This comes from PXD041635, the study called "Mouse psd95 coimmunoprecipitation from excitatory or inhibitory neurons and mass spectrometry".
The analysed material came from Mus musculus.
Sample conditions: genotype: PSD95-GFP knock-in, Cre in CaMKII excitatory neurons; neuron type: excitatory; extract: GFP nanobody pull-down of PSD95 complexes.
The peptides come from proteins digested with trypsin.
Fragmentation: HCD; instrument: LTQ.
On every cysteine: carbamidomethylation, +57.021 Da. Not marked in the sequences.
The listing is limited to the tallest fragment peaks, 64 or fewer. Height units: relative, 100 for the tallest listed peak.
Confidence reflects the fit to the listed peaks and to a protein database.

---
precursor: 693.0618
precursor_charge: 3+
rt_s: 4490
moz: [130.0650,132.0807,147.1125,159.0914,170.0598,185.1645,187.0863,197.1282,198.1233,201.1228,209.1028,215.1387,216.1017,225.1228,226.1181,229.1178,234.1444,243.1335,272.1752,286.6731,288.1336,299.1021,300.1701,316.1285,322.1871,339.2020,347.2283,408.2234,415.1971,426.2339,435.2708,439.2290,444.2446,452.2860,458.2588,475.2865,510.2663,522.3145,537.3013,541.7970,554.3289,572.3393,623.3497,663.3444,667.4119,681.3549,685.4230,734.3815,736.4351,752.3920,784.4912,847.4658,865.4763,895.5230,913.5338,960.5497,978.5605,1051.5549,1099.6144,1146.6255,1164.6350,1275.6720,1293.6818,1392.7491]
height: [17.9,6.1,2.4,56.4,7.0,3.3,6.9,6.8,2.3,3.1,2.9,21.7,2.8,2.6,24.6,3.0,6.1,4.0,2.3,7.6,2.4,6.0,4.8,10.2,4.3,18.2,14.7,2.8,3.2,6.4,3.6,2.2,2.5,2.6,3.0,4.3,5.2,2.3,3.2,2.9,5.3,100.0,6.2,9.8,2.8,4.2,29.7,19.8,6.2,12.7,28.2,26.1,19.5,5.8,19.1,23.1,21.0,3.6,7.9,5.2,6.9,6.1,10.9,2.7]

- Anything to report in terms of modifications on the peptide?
  None to report.

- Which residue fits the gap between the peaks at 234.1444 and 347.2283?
  The step is 113.0839; leucine or isoleucine (L/I) has residue mass 113.0841 and matches it.

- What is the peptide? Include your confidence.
  ELSTLHALLWEVLPQLSK
Probability correct: 0.99

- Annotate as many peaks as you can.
  - 147.1125: y1
- 159.0914: Imm-W
- 198.1233: PQ-CO internal
- 201.1228: LS internal
- 209.1028: HA internal
- 215.1387: a2
- 225.1228: b2-H2O
- 226.1181: PQ internal
- 229.1178: EV internal
- 234.1444: y2
- 243.1335: b2
- 272.1752: LW-CO internal
- 286.6731: y5++
- 288.1336: WE-CO internal
- 300.1701: LW internal
- 316.1285: WE internal
- 322.1871: LHA internal
- 339.2020: LPQ internal
- 347.2283: y3
- 415.1971: WEV internal
- 426.2339: PQLS internal
- 435.2708: LHAL internal
- 439.2290: STLH internal
- 452.2860: LPQL internal
- 458.2588: y4-NH3
- 475.2865: y4
- 541.7970: y9-NH3++
- 554.3289: y5-H2O
- 572.3393: y5
- 663.3444: b6-H2O
- 667.4119: y6-H2O
- 681.3549: b6
- 685.4230: y6
- 734.3815: b7-H2O
- 752.3920: b7
- 784.4912: y7
- 847.4658: b8-H2O
- 865.4763: b8
- 895.5230: y8-H2O
- 913.5338: y8
- 960.5497: b9-H2O
- 978.5605: b9
- 1099.6144: y9
- 1146.6255: b10-H2O
- 1164.6350: b10
- 1275.6720: b11-H2O
- 1293.6818: b11
- 1392.7491: b12

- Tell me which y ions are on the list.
  y1, y2, y3, y4, y5, y6, y7, y8 and y9.

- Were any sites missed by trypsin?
  It has none.